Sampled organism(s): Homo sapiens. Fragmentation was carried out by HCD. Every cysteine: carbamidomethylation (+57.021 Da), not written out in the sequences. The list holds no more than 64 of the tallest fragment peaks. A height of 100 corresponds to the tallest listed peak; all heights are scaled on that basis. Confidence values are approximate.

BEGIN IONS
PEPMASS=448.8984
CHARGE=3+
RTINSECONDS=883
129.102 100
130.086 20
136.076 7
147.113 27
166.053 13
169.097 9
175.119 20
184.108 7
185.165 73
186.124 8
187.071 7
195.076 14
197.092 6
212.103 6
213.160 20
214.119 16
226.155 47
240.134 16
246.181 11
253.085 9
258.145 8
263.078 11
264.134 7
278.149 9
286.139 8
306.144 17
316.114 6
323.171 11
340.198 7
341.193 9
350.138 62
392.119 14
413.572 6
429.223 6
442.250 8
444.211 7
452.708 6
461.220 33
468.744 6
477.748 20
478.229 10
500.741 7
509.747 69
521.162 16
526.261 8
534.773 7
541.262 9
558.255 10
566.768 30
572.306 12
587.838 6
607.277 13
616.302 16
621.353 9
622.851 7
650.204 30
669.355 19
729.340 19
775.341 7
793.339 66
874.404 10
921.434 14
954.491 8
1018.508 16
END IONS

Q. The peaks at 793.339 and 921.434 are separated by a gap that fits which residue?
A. The gap amounts to 128.095; the matching residue is lysine (K) at residue mass 128.095.

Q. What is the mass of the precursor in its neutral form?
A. 1343.673 Da, the result of (m/z minus 1.00728) times 3.

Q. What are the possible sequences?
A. IVNPKGEEKPSM(+15.99), very high, 99%

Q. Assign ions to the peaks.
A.
mz,ion
166.053,y1
253.085,y2
350.138,y3
478.229,y4
607.277,y5
793.339,y7
921.434,y8
461.220,y8++
509.747,y9++
566.768,y10++
616.302,y11++
213.160,b2
286.139,y3-CH4SO
729.340,y7-CH4SO
429.223,y8-CH4SO++
452.708,y8-NH3++
954.491,y9-CH4SO
477.748,y9-CH4SO++
500.741,y9-H2O++
534.773,y10-CH4SO++
558.255,y10-NH3++
185.165,a2
184.108,int. NP-CO
186.124,int. KG
187.071,int. GE
212.103,int. NP
214.119,int. VN
226.155,int. PK
240.134,int. EK-H2O
258.145,int. EK
316.114,int. GEE
340.198,int. NPK
444.211,int. KGEE
541.262,int. PKGEE
669.355,int. PKGEEK

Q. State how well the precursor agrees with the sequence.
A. m/z (calc) = 448.8991; error = -1.6 ppm.

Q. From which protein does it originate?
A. Proteasome activator complex subunit 2 (PSME2, Q9UL46), residues 227 to 238.

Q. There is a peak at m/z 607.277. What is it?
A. Identity of m/z 607.277: y5 - the last 5 residues (EKPSM), charge 1+.

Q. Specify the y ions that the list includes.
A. y1, y2, y3, y4, y5, y7, y8, y9, y10 and y11.